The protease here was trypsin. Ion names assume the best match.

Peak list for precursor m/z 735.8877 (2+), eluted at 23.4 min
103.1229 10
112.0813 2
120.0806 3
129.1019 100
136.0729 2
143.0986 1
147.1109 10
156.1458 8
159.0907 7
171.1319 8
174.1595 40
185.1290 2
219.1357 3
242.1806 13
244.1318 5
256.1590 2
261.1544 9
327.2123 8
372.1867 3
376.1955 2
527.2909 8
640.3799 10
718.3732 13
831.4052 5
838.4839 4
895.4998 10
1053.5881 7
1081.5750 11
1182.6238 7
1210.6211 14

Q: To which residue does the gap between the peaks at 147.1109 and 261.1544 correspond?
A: A difference of 114.0435 is observed; it matches asparagine (N), residue mass 114.0429.

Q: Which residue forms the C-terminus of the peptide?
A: Lysine (K).

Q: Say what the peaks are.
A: 129.1019 y_1-H2O, 147.1109 y_1, 159.0907 imm W, 244.1318 y_2-NH3, 261.1544 y_2, 372.1867 y_3-H2O, 527.2909 b_5, 640.3799 b_6, 831.4052 y_7, 838.4839 b_8, 895.4998 b_9, 1053.5881 a_10, 1081.5750 b_10, 1182.6238 a_11, 1210.6211 b_11

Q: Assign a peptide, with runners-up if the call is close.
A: RLAGELPTGWENK (very strong)

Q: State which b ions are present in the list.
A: b5, b6, b8, b9, b10 and b11.

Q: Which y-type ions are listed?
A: y1, y2 and y7.

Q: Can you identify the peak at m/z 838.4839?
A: m/z 838.4839: b_8, the first 8 residues (RLAGELPT), charge 1+.